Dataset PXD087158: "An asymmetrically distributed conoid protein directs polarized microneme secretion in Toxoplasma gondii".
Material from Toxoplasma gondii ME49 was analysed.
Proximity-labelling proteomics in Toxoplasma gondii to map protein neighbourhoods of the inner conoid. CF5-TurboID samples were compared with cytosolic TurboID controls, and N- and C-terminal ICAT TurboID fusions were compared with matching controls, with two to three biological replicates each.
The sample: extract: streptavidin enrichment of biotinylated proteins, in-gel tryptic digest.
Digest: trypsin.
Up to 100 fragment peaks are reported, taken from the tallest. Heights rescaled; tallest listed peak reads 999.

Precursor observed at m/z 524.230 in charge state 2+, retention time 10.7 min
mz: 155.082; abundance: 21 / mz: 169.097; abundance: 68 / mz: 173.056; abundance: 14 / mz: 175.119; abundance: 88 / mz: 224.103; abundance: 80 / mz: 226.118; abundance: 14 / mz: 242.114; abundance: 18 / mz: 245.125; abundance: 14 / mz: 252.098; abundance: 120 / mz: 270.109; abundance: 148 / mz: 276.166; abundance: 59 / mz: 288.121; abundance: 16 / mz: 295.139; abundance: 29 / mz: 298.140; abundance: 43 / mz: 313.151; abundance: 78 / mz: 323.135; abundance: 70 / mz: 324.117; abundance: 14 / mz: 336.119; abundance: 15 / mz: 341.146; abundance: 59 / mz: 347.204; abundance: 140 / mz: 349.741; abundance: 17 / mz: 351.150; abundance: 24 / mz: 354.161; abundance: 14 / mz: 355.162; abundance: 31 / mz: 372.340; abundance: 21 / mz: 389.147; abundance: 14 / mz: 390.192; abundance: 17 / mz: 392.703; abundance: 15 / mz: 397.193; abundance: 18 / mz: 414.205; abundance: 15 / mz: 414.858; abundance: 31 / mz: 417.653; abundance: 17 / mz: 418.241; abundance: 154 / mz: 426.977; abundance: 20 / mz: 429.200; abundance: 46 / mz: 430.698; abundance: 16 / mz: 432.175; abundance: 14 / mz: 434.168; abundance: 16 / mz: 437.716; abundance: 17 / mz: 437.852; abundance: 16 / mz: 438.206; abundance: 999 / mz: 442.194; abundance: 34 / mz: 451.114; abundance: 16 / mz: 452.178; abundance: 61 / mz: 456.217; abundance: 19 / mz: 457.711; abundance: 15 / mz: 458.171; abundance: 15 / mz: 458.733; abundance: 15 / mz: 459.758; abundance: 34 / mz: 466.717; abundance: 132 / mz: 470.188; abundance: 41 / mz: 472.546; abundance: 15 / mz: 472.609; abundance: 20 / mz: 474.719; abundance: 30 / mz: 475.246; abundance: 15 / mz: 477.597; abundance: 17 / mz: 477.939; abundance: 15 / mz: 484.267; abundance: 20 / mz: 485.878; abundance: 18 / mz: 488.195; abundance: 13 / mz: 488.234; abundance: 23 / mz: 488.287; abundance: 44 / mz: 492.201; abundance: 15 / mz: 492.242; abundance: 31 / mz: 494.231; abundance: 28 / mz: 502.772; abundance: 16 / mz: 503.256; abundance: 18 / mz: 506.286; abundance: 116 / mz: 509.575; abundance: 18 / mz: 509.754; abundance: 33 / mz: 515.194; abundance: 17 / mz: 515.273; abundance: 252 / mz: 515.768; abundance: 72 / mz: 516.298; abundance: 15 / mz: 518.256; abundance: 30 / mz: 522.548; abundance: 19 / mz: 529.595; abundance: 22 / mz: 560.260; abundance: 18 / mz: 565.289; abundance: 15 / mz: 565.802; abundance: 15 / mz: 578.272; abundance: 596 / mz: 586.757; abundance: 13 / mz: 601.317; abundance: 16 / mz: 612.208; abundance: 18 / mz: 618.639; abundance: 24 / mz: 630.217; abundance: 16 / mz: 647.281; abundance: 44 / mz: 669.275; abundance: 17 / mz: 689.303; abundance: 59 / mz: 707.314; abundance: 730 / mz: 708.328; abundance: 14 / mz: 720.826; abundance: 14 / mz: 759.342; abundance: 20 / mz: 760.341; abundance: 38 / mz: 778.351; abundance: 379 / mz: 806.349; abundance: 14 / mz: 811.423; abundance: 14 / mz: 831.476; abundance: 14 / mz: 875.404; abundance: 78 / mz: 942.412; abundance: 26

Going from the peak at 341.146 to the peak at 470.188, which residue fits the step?
Difference 129.042, in line with glutamate (E) (residue mass 129.043).

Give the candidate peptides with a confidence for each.
DGPAEC[Carbamidomethyl]AATR (confident, 99%)

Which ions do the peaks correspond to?
  438.206 y8++
  707.314 y6+
  578.272 y5+
  778.351 y7+
  418.241 y4+
  270.109 b3+
  347.204 y3+
  466.717 y9++
  252.098 b3-H2O+
  175.119 y1+
  875.404 y8+
  313.151 a4+
  323.135 b4-H2O+
  169.097 int PA
  452.178 b5-H2O+
  689.303 y6-H2O+
  341.146 b4+
  276.166 y2+
  429.200 y8-H2O++
  298.140 int PAE
  470.188 b5+
  760.341 y7-H2O+
  442.194 a5+
  355.162 int GPAE
  155.082 int GP
  612.208 b6-H2O+
  242.114 a3+
  560.260 y5-H2O+
  630.217 b6+
  457.711 y9-H2O++
  458.171 int PAEC[Carbamidomethyl]
  354.161 y6++
  226.118 int GPA
  173.056 b2+

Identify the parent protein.
Uncharacterized protein (TGME49_310170, A0A125YTK4), residues 409 to 418.